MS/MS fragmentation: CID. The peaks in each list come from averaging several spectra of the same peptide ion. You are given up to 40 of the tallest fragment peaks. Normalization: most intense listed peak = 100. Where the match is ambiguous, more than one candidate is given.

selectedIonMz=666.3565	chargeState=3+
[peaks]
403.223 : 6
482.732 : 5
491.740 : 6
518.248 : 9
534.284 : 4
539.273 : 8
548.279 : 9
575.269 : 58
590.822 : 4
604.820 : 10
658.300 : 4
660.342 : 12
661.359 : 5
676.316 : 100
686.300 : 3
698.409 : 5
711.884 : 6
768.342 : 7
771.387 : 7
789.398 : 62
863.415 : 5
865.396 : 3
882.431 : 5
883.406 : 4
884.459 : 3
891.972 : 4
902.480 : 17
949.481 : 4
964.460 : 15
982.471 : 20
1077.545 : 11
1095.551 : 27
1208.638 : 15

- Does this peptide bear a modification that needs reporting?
  No modifications to list.

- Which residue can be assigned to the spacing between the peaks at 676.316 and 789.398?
  The gap amounts to 113.082; the matching residue is leucine or isoleucine (L/I) at residue mass 113.084.

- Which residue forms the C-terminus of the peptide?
  Arginine, i.e. R.

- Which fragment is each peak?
  y3+ (403.223); y4+ (518.248); y5+ (575.269); y6+ (676.316); y7+ (789.398); y8+ (902.480); y16++ (891.972); y17++ (949.481); b7+ (768.342); b9+ (982.471); b9++ (491.740); b10+ (1095.551); b10++ (548.279); b11+ (1208.638); b11++ (604.820); b12++ (661.359); b13++ (711.884); y6-H2O+ (658.300); y7-H2O+ (771.387); b8-H2O+ (863.415); b9-H2O+ (964.460); b9-H2O++ (482.732); b10-H2O+ (1077.545); b10-H2O++ (539.273); parent-H2O+++ (660.342)

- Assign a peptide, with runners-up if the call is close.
  VDISDHTITLLLTGDIDR
Conf.: very high, 99%

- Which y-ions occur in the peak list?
  y3, y4, y5, y6, y7, y8, y16 and y17.